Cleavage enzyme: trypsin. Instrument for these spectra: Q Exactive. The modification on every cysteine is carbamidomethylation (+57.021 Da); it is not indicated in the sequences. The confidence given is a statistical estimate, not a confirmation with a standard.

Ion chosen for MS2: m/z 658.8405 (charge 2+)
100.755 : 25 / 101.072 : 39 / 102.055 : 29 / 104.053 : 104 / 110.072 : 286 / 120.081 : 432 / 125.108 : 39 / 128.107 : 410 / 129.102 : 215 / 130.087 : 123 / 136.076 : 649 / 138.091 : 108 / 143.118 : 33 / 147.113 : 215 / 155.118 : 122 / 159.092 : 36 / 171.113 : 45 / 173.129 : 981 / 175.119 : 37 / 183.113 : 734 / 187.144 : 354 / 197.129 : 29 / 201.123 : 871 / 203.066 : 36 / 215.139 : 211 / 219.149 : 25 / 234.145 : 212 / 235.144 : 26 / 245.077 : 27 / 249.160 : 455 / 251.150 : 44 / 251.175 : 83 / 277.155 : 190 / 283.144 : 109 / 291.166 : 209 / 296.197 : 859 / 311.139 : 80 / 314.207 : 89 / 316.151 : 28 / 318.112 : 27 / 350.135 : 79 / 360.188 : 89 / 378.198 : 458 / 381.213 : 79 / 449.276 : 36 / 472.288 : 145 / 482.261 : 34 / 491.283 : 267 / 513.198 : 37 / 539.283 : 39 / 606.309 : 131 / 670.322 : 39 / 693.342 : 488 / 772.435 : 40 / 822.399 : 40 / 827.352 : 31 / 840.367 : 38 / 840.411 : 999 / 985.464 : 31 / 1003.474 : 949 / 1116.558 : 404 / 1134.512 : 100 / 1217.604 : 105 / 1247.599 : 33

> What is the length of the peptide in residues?
Residue count: 12.

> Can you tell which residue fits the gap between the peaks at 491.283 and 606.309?
Observed difference: 115.026. Matching residue: aspartate (D). Residue mass: 115.027.

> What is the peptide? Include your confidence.
#1 VTLYFSDISGSK 0.99

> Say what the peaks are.
840.411 y(8)
173.129 a(2)
1003.474 y(9)
201.123 b(2)
296.197 b(3)-H2O
183.113 b(2)-H2O
136.076 imm Y
693.342 y(7)
378.198 y(4)
249.160 internal-LY-CO
120.081 imm F
1116.558 y(10)
187.144 internal-TL-CO
491.283 y(5)
129.102 y(1)-H2O
147.113 y(1)
234.145 y(2)
215.139 internal-TL
291.166 y(3)
277.155 internal-LY
606.309 y(6)
130.087 y(1)-NH3
283.144 internal-YF-CO
1217.604 y(11)
314.207 b(3)
360.188 y(4)-H2O
311.139 internal-YF
350.135 internal-FSD
822.399 y(8)-H2O
513.198 internal-YFSD
203.066 internal-SD
985.464 y(9)-H2O
197.129 internal-TL-H2O
316.151 internal-SDI

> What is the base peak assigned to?
The ion y(8) gives the peak at m/z 840.411; it corresponds to the last 8 residues (FSDISGSK), charge 1+.